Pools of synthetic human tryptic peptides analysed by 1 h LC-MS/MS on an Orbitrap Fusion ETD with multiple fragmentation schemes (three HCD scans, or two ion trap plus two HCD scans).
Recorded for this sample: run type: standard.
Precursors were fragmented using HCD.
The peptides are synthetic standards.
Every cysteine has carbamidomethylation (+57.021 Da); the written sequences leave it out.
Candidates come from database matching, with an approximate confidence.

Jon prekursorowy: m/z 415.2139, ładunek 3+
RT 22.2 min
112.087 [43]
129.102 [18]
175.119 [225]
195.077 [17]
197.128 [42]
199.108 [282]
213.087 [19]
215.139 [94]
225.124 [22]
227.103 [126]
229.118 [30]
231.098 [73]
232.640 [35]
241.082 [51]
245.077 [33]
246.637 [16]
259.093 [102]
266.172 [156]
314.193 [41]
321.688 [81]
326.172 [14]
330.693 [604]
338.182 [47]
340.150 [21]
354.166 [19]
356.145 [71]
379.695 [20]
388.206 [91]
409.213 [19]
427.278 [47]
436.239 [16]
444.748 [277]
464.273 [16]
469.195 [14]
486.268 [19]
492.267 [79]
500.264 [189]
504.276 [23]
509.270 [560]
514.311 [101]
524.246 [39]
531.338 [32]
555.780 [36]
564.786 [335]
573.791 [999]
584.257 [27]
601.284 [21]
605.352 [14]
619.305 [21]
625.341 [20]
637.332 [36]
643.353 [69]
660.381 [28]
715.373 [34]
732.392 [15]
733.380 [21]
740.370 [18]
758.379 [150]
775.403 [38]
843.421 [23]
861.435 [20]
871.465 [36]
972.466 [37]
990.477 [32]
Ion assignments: 112.09 immonium R-NH3, 175.12 y1, 199.11 a2, 227.10 b2, 229.12 int. ID, 231.10 int. EE-CO, 241.08 int. EE-H2O, 245.08 int. DE, 259.09 int. EE, 266.17 y4++, 314.19 y2-NH3, 321.69 y5-H2O++, 330.69 y5++, 356.15 b3, 379.70 y6-NH3++, 388.21 y6++, 409.21 prec-H2O+++, 427.28 y3-NH3, 436.24 y7-NH3++, 444.75 y7++, 486.27 int. ESLR, 500.26 y8-H2O++, 509.27 y8++, 514.31 y4-NH3, 531.34 y4, 564.79 y9-H2O++, 573.79 y9++, 584.26 b5, 643.35 y5-NH3, 660.38 y5, 758.38 y6-NH3, 775.40 y6, 871.47 y7-NH3
Possible peptides: {"PEEIDESLRR": "99%"}
Modified residues: none; Calculated mass: 1242.6204 Da; Intensity explained: 85%